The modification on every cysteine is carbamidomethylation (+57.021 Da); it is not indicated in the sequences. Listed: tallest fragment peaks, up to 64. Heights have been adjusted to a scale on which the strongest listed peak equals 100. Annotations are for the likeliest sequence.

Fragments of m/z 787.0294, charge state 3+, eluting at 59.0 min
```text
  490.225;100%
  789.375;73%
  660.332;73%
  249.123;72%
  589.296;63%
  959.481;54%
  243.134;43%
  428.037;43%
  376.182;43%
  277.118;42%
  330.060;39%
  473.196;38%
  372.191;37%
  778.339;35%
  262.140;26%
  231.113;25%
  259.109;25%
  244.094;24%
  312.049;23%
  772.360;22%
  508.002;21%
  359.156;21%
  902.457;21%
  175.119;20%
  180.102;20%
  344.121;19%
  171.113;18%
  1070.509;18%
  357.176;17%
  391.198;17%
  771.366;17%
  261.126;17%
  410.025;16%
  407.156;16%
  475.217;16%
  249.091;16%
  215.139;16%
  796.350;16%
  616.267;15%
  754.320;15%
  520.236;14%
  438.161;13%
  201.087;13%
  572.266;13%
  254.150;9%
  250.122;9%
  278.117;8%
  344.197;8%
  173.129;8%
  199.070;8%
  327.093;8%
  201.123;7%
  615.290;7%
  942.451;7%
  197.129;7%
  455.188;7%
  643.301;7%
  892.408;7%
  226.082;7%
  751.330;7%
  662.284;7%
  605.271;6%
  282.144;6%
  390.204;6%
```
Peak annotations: 262.140 y2 +DK | 376.182 y3 +N | 490.225 y4 +N | 589.296 y5 +V | 660.332 y6 +A | 789.375 y7 +E | 902.457 y8 +L | 959.481 y9 +G | 277.118 b2 +EF | 390.204 b3 +L | 796.350 b6 +ENY | 359.156 y3-NH3 | 473.196 y4-NH3 | 572.266 y5-NH3 | 643.301 y6-NH3 | 771.366 y7-H2O | 942.451 y9-NH3 | 1070.509 y10-NH3 | 259.109 b2-H2O | 372.191 b3-H2O | 616.267 b5-NH3 | 778.339 b6-H2O | 892.408 b7-NH3 | 249.123 a2 | 171.113 int. GL | 201.087 int. EA | 215.139 int. LE-CO | 226.082 int. EN-H2O | 243.134 int. LE | 244.094 int. EN | 249.091 int. M(+15.99)T | 261.126 int. LM(+15.99) | 344.121 int. NND | 357.176 int. LEN | 391.198 int. NYL | 407.156 int. ENY
Candidates: {"EFLENYLM(+15.99)TDQGLEAVNNDK": "99%"}
Molecular formula: C101H155N25O38S
Matched intensity: 72%
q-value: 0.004

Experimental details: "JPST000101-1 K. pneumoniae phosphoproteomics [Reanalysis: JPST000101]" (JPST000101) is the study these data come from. Sample origin: Klebsiella pneumoniae. enzyme=trypsin. Analysis was carried out on TripleTOF 5600.